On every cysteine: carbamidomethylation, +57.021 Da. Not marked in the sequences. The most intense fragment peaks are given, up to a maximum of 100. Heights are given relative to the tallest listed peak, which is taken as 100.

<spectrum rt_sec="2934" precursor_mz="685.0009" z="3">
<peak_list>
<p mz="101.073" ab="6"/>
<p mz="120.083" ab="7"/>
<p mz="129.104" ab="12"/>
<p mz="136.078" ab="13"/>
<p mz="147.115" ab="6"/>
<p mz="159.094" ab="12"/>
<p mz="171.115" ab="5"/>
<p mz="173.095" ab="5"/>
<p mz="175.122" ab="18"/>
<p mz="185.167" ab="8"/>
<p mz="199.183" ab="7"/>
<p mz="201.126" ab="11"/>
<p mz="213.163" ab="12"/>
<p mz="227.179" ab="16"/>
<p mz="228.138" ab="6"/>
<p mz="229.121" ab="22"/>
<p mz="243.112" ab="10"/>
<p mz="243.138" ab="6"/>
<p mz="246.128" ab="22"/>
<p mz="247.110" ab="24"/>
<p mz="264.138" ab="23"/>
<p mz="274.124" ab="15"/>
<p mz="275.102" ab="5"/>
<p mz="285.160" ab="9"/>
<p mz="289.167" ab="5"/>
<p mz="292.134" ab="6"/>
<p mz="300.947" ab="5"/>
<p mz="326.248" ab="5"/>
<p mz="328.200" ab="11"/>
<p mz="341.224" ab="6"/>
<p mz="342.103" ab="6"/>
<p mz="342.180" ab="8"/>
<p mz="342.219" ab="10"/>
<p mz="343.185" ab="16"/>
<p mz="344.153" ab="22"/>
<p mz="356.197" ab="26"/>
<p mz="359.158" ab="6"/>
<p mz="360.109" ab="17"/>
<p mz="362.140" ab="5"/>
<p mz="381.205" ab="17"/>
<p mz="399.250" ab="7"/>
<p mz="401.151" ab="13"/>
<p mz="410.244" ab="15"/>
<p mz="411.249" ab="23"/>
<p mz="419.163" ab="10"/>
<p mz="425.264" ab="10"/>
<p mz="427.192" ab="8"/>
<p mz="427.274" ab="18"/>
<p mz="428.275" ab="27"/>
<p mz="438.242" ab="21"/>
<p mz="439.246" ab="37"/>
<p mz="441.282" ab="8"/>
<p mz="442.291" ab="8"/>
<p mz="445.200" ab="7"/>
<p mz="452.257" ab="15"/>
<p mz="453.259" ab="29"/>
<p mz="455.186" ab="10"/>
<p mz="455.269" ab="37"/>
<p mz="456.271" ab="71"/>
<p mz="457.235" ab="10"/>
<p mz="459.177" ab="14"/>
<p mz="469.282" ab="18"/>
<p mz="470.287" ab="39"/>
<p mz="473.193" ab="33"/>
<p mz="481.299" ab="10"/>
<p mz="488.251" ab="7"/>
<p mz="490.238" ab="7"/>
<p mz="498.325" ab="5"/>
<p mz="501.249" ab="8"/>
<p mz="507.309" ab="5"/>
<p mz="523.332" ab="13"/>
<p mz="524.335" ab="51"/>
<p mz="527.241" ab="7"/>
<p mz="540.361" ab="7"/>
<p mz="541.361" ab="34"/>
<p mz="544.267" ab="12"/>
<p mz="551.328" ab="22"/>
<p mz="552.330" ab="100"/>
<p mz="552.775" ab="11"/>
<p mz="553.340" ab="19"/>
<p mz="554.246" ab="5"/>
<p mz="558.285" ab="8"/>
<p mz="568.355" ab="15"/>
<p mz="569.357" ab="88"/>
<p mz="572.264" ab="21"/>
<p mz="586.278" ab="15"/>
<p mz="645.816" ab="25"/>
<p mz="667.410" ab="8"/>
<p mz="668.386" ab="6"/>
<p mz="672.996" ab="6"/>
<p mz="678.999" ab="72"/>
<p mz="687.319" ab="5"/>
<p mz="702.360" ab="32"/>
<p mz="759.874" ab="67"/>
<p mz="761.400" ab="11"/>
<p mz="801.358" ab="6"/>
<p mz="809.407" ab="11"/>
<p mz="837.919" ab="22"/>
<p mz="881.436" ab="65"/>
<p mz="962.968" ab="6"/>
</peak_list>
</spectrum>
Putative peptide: QYSGVDLWEVDTEEARR 0.99
Chemical formula: C88H133N25O32 | Monoisotopic mass: 2051.9548 Da | Error: +12.7 ppm | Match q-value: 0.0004 | From protein: Lysine--tRNA ligase (lysS, A0A291BXU3) | Protein's organism: Brochothrix thermosphacta | Neutral mass: 2051.981 Da | Residues the ladder does not order: V10-D11, T12-R16
Interpreted peaks:
| m/z | ion |
|---|---|
| 101.073 | a1 |
| 136.078 | Y immonium |
| 159.094 | W immonium |
| 175.122 | y1 |
| 264.138 | a2 |
| 274.124 | b2-H2O |
| 292.134 | b2 |
| 359.158 | int. SGVD |
| 362.140 | b3-NH3 |
| 381.205 | y6²⁺ |
| 419.163 | b4-NH3 |
| 445.200 | int. EVDT |
| 488.251 | y8²⁺ |
| 544.267 | y9-NH3²⁺ |
| 552.775 | y9²⁺ |
| 645.816 | y10²⁺ |
| 678.999 | precursor-H2O³⁺ |
| 702.360 | y11²⁺ |
| 759.874 | y12²⁺ |
| 761.400 | y6 |
| 809.407 | y13²⁺ |
| 837.919 | y14²⁺ |
| 881.436 | y15²⁺ |
| 962.968 | y16²⁺ |

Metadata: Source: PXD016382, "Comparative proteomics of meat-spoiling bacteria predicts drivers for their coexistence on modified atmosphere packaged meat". The sample: material: bacterial cells; medium: meat simulation medium; time: exponential growth phase. The digestion used trypsin. The spectra come from Q Exactive HF-X, and fragmentation was by HCD.